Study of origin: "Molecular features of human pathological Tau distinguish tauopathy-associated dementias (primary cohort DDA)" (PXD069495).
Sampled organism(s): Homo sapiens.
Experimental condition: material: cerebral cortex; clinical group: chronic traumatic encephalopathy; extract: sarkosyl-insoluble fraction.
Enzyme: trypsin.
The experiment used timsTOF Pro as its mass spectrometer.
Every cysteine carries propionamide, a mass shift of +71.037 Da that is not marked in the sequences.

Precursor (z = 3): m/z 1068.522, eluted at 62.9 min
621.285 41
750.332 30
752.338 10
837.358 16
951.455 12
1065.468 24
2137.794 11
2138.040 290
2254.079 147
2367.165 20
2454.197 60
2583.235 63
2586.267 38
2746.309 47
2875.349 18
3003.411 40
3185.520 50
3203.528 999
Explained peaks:
2254.079: y19
2367.165: y20
2454.197: y21
2583.235: y22
2746.309: y23
2875.349: y24
3003.411: y25
621.285: b5
750.332: b6
837.358: b7
1065.468: b9
3203.528: parent
Peptide matches:
* LSQEYESIDPGQQFTWEHSNLEVNKPK (good)
Modified residues: none
Molecular formula: C142H211N37O48
Calculated monoisotopic mass: 3202.5207 Da
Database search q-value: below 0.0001
Source protein: Receptor-type tyrosine-protein phosphatase S (PTPRS, Q13332)
Species: Homo sapiens
Order not shown by the fragments: L1-S2, P10-K27